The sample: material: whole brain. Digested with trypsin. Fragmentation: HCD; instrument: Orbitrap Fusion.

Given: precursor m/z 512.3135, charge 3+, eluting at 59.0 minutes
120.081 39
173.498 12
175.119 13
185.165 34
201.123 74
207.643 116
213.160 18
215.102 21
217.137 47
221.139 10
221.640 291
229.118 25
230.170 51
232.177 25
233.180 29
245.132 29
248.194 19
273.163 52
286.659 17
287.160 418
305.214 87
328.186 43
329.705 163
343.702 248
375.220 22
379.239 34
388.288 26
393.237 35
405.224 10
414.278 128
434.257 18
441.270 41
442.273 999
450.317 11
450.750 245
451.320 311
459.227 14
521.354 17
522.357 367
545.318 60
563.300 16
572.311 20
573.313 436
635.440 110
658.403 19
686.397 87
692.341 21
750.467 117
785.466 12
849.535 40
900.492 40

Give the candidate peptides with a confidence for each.
(tmtpro)-HMLVVEAK(tmtpro)
How sure: secure, 98%

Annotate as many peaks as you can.
y1 = 451.320 | y2 = 522.357 | y4 = 750.467 | y5 = 849.535 | b1 = 442.273 | b1^2 = 221.640 | b2 = 573.313 | b2^2 = 287.160 | b3 = 686.397 | b3^2 = 343.702 | b4 = 785.466 | b4^2 = 393.237 | a1 = 414.278 | a2 = 545.318 | a3 = 658.403 | int(LV-CO) = 185.165 | int(VE-CO) = 201.123 | int(LV) = 213.160 | int(ML-CO) = 217.137 | int(VE) = 229.118 | int(ML) = 245.132 | int(VVE) = 328.186 | int(LVVE) = 441.270 | tag ion = 305.214

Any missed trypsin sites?
No site was missed.

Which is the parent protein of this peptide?
Centrosomal protein of 120 kDa (Cep120, D4A3J3), residues 26 to 33 (not unique: other genes encoding it, 1).

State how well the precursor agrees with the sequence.
theoretical_mz=512.3139; error=-0.7 ppm.